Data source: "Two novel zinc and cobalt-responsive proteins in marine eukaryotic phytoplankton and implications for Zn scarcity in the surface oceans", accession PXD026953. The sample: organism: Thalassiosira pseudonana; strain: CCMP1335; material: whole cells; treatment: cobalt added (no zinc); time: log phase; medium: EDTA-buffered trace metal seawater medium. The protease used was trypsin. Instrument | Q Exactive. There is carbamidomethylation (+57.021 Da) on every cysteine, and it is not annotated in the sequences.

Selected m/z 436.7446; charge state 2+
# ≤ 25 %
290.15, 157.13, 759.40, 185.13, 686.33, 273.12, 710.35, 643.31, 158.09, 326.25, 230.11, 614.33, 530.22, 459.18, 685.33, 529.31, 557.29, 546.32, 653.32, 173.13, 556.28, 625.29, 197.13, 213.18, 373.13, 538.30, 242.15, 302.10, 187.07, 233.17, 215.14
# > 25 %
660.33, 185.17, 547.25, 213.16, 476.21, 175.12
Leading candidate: LVLAGEDR
Assignment confidence: 99%
Formula: C37H65N11O13 | Precursor error: -1.9 ppm | Cleavages seen: 6 of 7 | From protein: Mitochondrial carrier protein (THAPSDRAFT_25808, B8CG34) | Residues: 76-83 | Order taken from the database: G5-E6
Explained peaks:
y1: 175.12
y2: 290.15
y4: 476.21
y5: 547.25
y6: 660.33
y7: 759.40
b2: 213.16
b3: 326.25
y1-NH3: 158.09
y2-NH3: 273.12
y4-NH3: 459.18
y5-NH3: 530.22
y6-NH3: 643.31
a2: 185.17
LA-CO internal: 157.13
LA internal: 185.13
GE internal: 187.07
LAG internal: 242.15
GED internal: 302.10
AGED internal: 373.13